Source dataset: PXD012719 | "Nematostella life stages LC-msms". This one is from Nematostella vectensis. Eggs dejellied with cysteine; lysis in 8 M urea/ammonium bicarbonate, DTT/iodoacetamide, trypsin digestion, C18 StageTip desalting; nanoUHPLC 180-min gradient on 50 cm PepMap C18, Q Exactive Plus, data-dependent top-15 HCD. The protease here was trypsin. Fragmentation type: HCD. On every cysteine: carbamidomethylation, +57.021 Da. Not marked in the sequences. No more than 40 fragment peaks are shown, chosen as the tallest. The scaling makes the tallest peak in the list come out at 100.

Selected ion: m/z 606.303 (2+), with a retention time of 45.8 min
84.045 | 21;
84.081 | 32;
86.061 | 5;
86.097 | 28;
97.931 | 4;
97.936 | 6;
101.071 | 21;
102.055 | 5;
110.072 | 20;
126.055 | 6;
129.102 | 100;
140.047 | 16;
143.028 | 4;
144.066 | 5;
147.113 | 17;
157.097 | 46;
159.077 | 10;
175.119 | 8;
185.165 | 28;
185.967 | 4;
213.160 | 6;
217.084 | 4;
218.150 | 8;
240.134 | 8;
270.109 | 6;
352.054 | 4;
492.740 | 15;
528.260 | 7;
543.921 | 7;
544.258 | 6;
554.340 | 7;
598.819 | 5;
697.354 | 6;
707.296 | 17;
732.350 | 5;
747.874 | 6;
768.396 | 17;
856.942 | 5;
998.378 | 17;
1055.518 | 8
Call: GVASEADQHVAK (confident, 99%)
Chemical formula: C50H82N16O19
Bond coverage: 5 of 11
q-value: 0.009
Organism: Nematostella vectensis
Measured neutral mass: 1210.591 Da
Residues the ladder does not order: G1-V2, S4-E5, A6-V10
Marked peaks: [(84.05, "imm E-H2O"), (84.08, "imm K-NH3"), (101.07, "imm Q"), (102.06, "imm E"), (110.07, "imm H"), (129.10, "a(2)"), (147.11, "y(1)"), (157.10, "b(2)"), (159.08, "AS internal"), (217.08, "SE internal"), (218.15, "y(2)"), (492.74, "y(9)^2"), (528.26, "y(10)^2"), (768.40, "y(7)"), (1055.52, "y(10)")]